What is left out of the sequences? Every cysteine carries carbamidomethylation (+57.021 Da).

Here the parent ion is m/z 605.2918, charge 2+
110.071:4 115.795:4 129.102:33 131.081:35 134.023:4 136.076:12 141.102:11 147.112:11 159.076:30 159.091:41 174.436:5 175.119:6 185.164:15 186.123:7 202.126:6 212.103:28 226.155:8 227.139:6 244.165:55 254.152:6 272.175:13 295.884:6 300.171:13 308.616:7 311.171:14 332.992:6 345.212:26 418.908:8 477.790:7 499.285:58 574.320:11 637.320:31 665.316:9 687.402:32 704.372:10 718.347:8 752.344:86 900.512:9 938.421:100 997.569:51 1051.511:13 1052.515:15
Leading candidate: SALWDYETPK (prob. 99%)
Modifications: none
Molecular formula: C56H80N12O18
Precursor mass error: -1.9 ppm
Explained intensity: 62%
Backbone bonds with an ion: 7 of 9
Protein match: P2X purinoceptor 2 (P2RX2, Q9UBL9)
Protein's organism: Homo sapiens
Neutral mass: 1208.569 Da
Order taken from the database: S1-A2, Y6-E7
Peaks accounted for:
129.102,y_1-H2O
131.081,a_2
136.076,Y immonium
147.112,y_1
159.076,b_2
159.091,W immonium
226.155,y_2-H2O
227.139,y_2-NH3
244.165,y_2
254.152,b_3-H2O
272.175,internal-LW-CO
300.171,internal-LW
345.212,y_3
637.320,y_5
752.344,y_6
938.421,y_7
1051.511,y_8
1052.515,y_8 13C

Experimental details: The sample was prepared from Homo sapiens. The fragmentation method was HCD.